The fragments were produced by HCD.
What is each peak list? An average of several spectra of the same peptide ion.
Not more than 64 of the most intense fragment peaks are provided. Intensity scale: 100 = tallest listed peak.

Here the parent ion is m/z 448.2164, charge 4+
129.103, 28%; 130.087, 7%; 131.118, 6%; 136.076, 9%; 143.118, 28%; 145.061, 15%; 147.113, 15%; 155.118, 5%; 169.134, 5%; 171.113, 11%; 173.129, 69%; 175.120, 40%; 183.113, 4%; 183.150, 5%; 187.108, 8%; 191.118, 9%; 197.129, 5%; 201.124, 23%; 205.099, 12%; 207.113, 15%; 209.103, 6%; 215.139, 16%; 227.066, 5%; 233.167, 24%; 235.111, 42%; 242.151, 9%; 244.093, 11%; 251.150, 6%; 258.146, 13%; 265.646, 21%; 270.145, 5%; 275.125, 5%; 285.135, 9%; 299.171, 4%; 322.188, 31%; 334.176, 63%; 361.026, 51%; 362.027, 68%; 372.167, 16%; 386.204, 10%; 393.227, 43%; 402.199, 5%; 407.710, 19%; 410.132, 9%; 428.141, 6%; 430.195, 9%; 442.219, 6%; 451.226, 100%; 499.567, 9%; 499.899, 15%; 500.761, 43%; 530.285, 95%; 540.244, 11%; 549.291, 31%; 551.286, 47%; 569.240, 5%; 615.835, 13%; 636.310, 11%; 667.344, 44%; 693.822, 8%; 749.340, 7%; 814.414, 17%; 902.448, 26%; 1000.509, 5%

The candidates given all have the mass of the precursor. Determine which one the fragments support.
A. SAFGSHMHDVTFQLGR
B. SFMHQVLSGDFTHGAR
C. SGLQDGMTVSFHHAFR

C fits best.

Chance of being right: 0.99
Fragment matches: 143.12 -> internal GL-CO; 145.06 -> b(2); 171.11 -> internal GL; 173.13 -> internal TV-CO; 175.12 -> y(1); 183.11 -> internal TV-H2O; 187.11 -> internal VS; 201.12 -> internal TV; 207.11 -> internal SF-CO; 209.10 -> internal HA; 235.11 -> internal SF; 242.15 -> internal LQ; 244.09 -> internal QD; 258.15 -> b(3); 265.65 -> y(4)++; 275.13 -> internal HH; 285.14 -> internal FH; 299.17 -> internal GLQ; 322.19 -> y(2); 334.18 -> y(5)++; 372.17 -> internal SFH; 386.20 -> b(4); 393.23 -> y(3); 407.71 -> y(6)++; 442.22 -> y(7)-H2O++; 451.23 -> y(7)++; 500.76 -> y(8)++; 530.29 -> y(4); 540.24 -> b(6)-H2O; 551.29 -> y(9)++; 636.31 -> y(11)-H2O++; 667.34 -> y(5); 693.82 -> y(12)-H2O++; 814.41 -> y(6); 1000.51 -> y(8)